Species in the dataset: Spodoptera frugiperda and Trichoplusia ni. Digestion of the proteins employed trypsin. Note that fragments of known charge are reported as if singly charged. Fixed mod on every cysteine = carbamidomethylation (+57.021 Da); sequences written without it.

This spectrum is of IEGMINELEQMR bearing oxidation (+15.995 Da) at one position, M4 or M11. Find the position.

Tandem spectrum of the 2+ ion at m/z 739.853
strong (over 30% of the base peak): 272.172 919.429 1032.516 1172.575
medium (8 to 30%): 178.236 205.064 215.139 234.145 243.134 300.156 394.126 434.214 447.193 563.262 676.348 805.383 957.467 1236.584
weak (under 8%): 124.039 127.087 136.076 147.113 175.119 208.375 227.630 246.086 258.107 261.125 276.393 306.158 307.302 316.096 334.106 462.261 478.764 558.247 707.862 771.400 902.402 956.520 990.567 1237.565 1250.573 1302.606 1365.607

The position is M4, as in IEGM(ox)INELEQMR. M4, not M11, is consistent with y6 at 805.383, y7 at 919.429 and y8 at 1032.516.

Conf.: confident, 99%
Ions assigned:
m/z 175.119: y1
m/z 205.064: int(GM(ox))
m/z 215.139: a2
m/z 243.134: b2
m/z 258.107: int(EQ)
m/z 261.125: int(M(ox)I)
m/z 300.156: b3
m/z 306.158: y2
m/z 316.096: int(EGM(ox)-H2O)
m/z 334.106: int(EGM(ox))
m/z 434.214: y3
m/z 447.193: b4
m/z 563.262: y4
m/z 676.348: y5
m/z 805.383: y6
m/z 902.402: y7-NH3
m/z 919.429: y7
m/z 1032.516: y8
m/z 1172.575: y10-CH4SO
m/z 1236.584: y10
m/z 1365.607: y11